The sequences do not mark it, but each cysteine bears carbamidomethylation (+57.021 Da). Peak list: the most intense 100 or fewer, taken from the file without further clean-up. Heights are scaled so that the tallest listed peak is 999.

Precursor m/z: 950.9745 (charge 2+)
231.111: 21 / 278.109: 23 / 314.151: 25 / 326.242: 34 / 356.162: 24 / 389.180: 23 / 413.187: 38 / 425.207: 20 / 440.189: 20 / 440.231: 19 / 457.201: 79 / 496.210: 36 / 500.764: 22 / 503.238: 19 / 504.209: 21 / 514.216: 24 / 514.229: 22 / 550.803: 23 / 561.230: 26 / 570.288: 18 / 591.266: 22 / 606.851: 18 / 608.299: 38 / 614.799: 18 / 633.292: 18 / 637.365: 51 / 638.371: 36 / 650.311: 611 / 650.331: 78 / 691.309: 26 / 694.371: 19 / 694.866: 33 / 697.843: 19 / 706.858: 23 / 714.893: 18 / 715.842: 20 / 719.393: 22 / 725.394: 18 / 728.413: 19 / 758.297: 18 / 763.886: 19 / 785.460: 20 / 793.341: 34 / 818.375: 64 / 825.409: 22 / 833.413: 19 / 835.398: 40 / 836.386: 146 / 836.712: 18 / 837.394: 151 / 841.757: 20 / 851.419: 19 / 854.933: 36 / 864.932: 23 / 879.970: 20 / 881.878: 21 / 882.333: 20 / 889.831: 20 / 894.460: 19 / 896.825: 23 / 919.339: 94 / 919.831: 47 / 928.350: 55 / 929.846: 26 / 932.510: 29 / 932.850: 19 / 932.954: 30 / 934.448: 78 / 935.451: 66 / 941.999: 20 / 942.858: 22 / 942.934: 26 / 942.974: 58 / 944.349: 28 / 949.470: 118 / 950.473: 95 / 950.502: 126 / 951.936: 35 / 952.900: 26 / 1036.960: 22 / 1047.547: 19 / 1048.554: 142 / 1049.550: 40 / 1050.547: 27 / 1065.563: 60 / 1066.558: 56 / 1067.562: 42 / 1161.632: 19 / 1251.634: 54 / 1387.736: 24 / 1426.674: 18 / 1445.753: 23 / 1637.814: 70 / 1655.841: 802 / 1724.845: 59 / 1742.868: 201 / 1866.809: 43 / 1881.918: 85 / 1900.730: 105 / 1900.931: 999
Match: TGSPNGPELVIWPQYDK - 99%
Mods: none | Monoisotopic mass: 1899.9367 Da | Precursor error: -1.2 ppm | Intensity explained: 64% | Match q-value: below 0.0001 | Stretches of unproven order: T1-G2, P4-N5, P7-E8, V10-I11, P13-Q14, Y15-K17
Annotated peaks:
1900.931	precursor
1655.841	y14
650.311	y5
1742.868	y15
837.394	y6 M+1
836.386	y6
1048.554	y8
457.201	b5
934.448	b10-18
1637.814	y14-18
935.451	b10-18 M+1
818.375	y6-18
1065.563	b11
1724.845	y15-18
1066.558	b11 M+1
1251.634	b12
1067.562	b11 M+2
1049.550	y8 M+1
835.398	b9-18
608.299	internal PNGPEL
496.210	b6-18
326.242	internal LVI
1050.547	y8 M+2
1387.736	y11
389.180	internal PQY
514.229	b6
504.209	internal PQYD
425.207	y3
1161.632	y9
694.371	y11(2+)
1047.547	b11-18
633.292	y5-17

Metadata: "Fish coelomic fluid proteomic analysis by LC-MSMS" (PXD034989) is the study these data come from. Digestion: trypsin. The instrument used was timsTOF Pro.